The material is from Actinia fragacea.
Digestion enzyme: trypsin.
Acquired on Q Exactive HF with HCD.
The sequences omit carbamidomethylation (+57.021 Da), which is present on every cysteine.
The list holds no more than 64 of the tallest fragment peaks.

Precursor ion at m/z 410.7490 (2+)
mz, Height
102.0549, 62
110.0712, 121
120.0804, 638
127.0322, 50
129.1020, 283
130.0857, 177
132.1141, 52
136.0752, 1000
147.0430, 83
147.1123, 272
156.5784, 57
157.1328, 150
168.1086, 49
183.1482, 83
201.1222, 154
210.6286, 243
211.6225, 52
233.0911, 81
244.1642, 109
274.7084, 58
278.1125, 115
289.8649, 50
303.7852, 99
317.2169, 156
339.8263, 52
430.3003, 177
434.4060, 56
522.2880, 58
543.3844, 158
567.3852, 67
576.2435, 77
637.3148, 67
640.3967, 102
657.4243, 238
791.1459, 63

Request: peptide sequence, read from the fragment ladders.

Taking the precursor at m/z 410.7490 with its charge of 2+, we get a neutral mass of 819.483 Da.

For the y series, read from the C-terminus and start from water plus a proton (19.018):
y1 147.1123: +128.0945 = K
y3 317.2169: +170.1046 = possibly A + V, or G + L/I (order not shown)
y4 430.3003: +113.0834 = L/I
y5 543.3844: +113.0841 = L/I
y6 657.4243: +114.0399 = N
Delta mass, final y ion to intact peptide (MH+): 163.07 = Y

From these steps alone: YNLL[170.1046 Da]K. I and L are not distinguished.

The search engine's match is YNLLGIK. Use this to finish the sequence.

Gap 170.1046 -> GI (170.106)
Its calculated mass is 819.485 Da, and the precursor gives 819.483.

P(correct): 0.99
Annotation: 129.1020 y1-H2O, 130.0857 y1-NH3, 136.0752 imm(Y), 147.1123 y1, 278.1125 b2, 317.2169 y3, 430.3003 y4, 543.3844 y5, 640.3967 y6-NH3, 657.4243 y6